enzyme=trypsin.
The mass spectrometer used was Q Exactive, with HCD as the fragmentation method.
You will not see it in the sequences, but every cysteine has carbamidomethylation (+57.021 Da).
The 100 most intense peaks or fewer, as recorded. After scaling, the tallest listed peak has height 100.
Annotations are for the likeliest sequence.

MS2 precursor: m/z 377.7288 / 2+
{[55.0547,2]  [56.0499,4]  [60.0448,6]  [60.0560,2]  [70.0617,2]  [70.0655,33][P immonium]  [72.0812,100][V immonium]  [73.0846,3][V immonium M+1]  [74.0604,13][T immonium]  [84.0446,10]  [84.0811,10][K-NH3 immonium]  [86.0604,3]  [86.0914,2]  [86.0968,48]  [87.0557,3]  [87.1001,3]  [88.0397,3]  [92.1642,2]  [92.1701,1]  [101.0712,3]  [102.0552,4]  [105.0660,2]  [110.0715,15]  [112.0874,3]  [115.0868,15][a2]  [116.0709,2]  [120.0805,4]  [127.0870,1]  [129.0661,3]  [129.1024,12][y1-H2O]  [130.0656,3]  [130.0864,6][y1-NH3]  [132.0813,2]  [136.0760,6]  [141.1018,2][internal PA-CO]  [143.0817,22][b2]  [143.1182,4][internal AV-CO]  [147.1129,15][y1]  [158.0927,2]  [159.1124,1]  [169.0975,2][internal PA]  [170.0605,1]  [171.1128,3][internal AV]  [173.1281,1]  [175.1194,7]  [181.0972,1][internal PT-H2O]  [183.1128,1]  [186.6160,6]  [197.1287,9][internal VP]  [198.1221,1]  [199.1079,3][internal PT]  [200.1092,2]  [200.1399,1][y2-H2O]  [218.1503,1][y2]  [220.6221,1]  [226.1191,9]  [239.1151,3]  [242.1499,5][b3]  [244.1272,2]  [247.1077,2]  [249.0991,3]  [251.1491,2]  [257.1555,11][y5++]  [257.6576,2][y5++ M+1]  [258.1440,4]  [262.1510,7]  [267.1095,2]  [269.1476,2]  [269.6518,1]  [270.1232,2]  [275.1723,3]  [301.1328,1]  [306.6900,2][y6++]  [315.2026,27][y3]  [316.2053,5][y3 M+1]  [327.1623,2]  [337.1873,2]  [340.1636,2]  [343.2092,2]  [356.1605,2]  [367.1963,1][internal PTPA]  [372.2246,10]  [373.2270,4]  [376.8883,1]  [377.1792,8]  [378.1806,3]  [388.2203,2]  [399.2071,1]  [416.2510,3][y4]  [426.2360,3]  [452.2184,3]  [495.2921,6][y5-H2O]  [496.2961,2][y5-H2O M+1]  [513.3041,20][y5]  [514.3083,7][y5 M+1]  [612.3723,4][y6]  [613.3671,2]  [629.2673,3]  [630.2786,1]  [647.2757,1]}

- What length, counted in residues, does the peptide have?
  A total of 8 residues.

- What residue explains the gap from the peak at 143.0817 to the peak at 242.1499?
  With a residue mass of 99.0684, valine (V) matches the gap of 99.0682.

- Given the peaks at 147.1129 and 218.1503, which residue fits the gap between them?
  The separation is 71.0374, consistent with alanine (A) at residue mass 71.0371.

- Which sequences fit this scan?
  - AAVPTPAK - almost certain

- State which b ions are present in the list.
  b2 and b3.

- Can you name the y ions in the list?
  y1, y2, y3, y4, y5 and y6.

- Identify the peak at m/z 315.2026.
  For m/z 315.2026, the assignment is y3: the last 3 residues (PAK), charge 1+.

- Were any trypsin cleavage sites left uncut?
  No site was missed.